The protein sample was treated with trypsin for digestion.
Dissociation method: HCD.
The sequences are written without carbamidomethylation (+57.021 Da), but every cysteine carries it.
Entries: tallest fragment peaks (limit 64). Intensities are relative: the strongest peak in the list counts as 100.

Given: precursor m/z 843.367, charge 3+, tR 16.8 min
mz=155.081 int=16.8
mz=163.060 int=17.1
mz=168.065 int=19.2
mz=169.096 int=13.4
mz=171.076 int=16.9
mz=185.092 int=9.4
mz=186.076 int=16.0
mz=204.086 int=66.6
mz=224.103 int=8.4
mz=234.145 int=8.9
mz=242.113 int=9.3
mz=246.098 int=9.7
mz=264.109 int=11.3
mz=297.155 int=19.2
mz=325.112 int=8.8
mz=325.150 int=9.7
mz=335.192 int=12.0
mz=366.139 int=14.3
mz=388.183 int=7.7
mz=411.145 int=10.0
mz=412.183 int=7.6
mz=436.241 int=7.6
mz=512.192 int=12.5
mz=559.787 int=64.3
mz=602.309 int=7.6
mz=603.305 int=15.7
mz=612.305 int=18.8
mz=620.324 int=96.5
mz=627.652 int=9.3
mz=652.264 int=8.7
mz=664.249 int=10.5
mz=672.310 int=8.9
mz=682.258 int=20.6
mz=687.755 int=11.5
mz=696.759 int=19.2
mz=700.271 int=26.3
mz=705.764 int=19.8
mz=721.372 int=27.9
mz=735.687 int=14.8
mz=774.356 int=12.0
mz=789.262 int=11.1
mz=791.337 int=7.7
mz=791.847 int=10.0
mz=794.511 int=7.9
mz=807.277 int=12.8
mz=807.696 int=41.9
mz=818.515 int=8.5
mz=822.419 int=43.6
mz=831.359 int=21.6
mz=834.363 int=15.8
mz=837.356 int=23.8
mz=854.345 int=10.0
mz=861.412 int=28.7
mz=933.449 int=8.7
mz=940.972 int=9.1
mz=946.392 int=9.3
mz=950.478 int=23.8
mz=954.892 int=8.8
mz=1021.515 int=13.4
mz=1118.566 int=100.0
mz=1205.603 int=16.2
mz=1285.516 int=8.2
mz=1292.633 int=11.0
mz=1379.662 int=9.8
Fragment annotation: 234.145 = y2+ +SK, 335.192 = y3+ +T, 436.241 = y4+ +T, 620.324 = y6+ +PS, 721.372 = y7+ +T, 822.419 = y8+ +T, 950.478 = y9+ +Q, 1021.515 = y10+ +A, 1118.566 = y11+ +P, 559.787 = y11++, 1205.603 = y12+ +S, 603.305 = y12++, 1292.633 = y13+ +S, 1379.662 = y14+ +S, 861.412 = y18++, 807.277 = b7+, 705.764 = b14++, 954.892 = b19++, 602.309 = y6-H2O+, 933.449 = y9-NH3+, 789.262 = b7-H2O+, 696.759 = b14-H2O++, 837.356 = precursor-H2O+++, 155.081 = internal PG, 169.096 = internal PA, 185.092 = internal SP, 224.103 = internal PGS-H2O, 242.113 = internal PGS, 297.155 = internal PAQ
Top candidate: GCH[Oxidation]M[Oxidation]TSTPGSTSSSPAQTTPSTTSK
Confidence: moderate